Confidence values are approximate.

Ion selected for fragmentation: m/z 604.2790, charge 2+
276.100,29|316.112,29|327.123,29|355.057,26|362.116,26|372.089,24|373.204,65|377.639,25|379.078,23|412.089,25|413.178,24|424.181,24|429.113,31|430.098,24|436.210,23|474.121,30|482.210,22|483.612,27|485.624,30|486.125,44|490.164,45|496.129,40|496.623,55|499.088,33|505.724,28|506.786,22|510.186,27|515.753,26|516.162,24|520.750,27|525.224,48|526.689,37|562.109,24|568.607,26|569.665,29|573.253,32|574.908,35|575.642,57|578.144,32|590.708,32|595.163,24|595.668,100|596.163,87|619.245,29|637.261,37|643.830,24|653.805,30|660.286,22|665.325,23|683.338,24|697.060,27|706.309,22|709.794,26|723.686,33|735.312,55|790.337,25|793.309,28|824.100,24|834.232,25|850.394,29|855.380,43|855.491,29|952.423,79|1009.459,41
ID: TPGPGDYFPEK, 0.99
Mods: none; Elemental formula: C56H78N12O18; Precursor mass error: -10.1 ppm; Share of listed intensity explained: 15%; Bond coverage: 5 of 10; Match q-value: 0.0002; Observed mass: 1206.543 Da; Termini: one end was not made by the enzyme; Order not fixed by the main ion series: T1-P2, G5-D6, Y7-F8, P9-K11
Matched peaks: 373.204 y3, 525.224 b6, 665.325 y5-H2O, 683.338 y5, 855.380 y7, 952.423 y8, 1009.459 y9

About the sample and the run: Conditions of this sample: organism: Macaca fascicularis; material: sperm. The digest was prepared with trypsin. Acquisition was done on timsTOF Pro.